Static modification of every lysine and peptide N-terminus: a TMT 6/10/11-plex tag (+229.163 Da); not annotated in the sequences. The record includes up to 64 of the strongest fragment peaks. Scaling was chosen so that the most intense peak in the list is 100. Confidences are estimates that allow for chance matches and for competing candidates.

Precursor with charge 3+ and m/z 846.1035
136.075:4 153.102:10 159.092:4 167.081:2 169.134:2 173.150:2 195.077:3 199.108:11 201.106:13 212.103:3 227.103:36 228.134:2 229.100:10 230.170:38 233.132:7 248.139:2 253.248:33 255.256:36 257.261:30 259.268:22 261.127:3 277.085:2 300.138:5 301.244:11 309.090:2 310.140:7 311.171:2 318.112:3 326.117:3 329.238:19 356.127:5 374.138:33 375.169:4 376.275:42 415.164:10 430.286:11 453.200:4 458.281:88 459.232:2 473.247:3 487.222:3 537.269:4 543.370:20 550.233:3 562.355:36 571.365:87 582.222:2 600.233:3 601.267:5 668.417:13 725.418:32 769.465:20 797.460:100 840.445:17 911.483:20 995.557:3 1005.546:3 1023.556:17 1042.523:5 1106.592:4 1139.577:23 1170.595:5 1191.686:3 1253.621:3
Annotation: y1 = 376.275; y2 = 562.355; y3 = 725.418; y4 = 840.445; y5 = 911.483; y6 = 1042.523; y7 = 1139.577; y8 = 1253.621; b1 = 329.238; b2 = 458.281; b3 = 571.365; b4 = 668.417; b5 = 797.460; b7 = 1023.556; b8 = 1170.595; b7-H2O = 1005.546; b8-CH4SO = 1106.592; a1 = 301.244; a2 = 430.286; a3 = 543.370; a5 = 769.465; a7 = 995.557; int(PE-CO) = 199.108; int(PM-CO) = 201.106; int(NP) = 212.103; int(PE) = 227.103; int(IN) = 228.134; int(PM) = 229.100; int(M[Oxidation]I-CO) = 233.132; int(M[Oxidation]I) = 261.127; int(EM[Oxidation]) = 277.085; int(PMA) = 300.138; int(MAD) = 318.112; int(PEM[Oxidation]-H2O) = 356.127; int(PEM[Oxidation]) = 374.138; int(M[Oxidation]IN) = 375.169; int(PMAD) = 415.164; int(PEPE) = 453.200; int(PEM[Oxidation]I) = 487.222; int(PEPEM[Oxidation]) = 600.233; int(PEM[Oxidation]IN) = 601.267; Imm-Y = 136.075; Imm-W = 159.092; intact tag = 230.170
Proposed peptide: VEIPEPEM[Oxidation]INPMADYWK (near certain)
Formula: C110[13C]8H180N22[15N]2O33S2
Precursor error: +3.6 ppm
Backbone bonds with an ion: 15 of 16
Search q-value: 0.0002
Taxon: Pisum sativum
Measured neutral mass: 2535.289 Da
Order taken from the database: P6-E7

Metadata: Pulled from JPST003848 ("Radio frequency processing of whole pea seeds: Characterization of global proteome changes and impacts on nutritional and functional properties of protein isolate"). The sample under study is from Lathyrus oleraceus subsp. oleraceus. The peptides result from digestion with trypsin. Spectra were acquired on Q Exactive.